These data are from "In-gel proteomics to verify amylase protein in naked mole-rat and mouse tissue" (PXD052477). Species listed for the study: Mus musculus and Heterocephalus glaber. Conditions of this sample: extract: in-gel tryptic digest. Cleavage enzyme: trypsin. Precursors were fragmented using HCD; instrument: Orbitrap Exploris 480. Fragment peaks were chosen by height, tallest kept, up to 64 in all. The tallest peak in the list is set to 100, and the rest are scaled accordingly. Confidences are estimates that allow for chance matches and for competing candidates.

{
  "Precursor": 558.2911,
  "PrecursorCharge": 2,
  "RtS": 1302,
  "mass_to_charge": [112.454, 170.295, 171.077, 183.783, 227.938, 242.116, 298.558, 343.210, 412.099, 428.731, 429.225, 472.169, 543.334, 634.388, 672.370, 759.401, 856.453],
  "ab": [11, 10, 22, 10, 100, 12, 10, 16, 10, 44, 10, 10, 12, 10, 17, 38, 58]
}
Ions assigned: y3 +PAR = 343.210 | y6 +ESL = 672.370 | y7 +S = 759.401 | y8 +P = 856.453 | y8^2 = 428.731 | b2-H2O = 171.077 | b3-H2O = 242.116
Proposed peptide: STAPSESLPAR
Estimated confidence: 99%
Elemental formula: C46H78N14O18
Calculated mass: 1114.5619 Da
Precursor error: +5.2 ppm
Bond coverage: 4 of 10
Observed mass: 1114.568 Da
Stretches of unproven order: S1-A3, E6-L8, P9-R11